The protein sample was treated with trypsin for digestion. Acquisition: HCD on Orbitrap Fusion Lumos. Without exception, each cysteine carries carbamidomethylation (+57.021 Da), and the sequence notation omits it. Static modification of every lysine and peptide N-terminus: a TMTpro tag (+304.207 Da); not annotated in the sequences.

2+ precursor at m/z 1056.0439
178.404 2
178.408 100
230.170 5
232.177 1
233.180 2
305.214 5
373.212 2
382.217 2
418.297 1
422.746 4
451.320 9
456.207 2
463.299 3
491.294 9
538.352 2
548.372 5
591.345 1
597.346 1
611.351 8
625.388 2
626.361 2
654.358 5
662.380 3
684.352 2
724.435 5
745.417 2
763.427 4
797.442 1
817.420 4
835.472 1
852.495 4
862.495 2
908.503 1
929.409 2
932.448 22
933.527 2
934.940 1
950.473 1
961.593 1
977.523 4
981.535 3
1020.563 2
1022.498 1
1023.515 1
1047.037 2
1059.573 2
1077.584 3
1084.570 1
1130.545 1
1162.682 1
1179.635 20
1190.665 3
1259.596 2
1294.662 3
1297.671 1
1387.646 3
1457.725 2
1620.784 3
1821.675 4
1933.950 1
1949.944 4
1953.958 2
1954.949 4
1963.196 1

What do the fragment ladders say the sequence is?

With a charge of 2+, the precursor at m/z 1056.0439 amounts to 2110.073 Da as a neutral molecule.

Reading from the C-terminal end, the y series starts at water plus a proton (19.018):
y1 451.320: +432.302 = K(+304.21)
y2 611.351: +160.031 = C(+57.02)
y3 724.435: +113.084 = L/I
y4 852.495: +128.060 = Q
y5 981.535: +129.040 = E
y7 1179.635: +198.100 = a mass that would fit P + T
y8 1294.662: +115.027 = D
y9 1457.725: +163.063 = Y
y10 1620.784: +163.059 = Y
From the final y ion to the full peptide (MH+): 490.30 = W with the terminal +304.21

Beginning at a proton (1.007), read the b ions from the N-terminus:
b1 491.294: +490.287 = W with the terminal +304.21
b2 654.358: +163.064 = Y
b3 817.420: +163.062 = Y
b4 932.448: +115.028 = D
b6 1130.545: +198.097 = a mass that would fit P + T
b7 1259.596: +129.051 = E
b8 1387.646: +128.050 = Q
Gap from the last b ion to MH+ - H2O: 705.42 = a stretch that the mass alone does not identify

Together the steps give WYYD[198.097 Da]EQLCK, with each open stretch written as its mass. Leu and Ile weigh the same, so both are written L.

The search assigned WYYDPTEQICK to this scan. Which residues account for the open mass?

- PT: calculated 198.100, observed 198.097
Total: 2110.069 Da calculated, 2110.073 Da from the precursor.

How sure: secure, 99%
Identified fragments:
451.32: y1+
611.35: y2+
724.44: y3+
852.50: y4+
981.54: y5+
1179.64: y7+
1294.66: y8+
1457.73: y9+
1620.78: y10+
491.29: b1+
654.36: b2+
817.42: b3+
932.45: b4+
1130.55: b6+
1259.60: b7+
1387.65: b8+
835.47: y4-NH3+
463.30: a1+
626.36: a2+
1047.04: p-H2O++
456.21: int. PTEQ
305.21: whole tag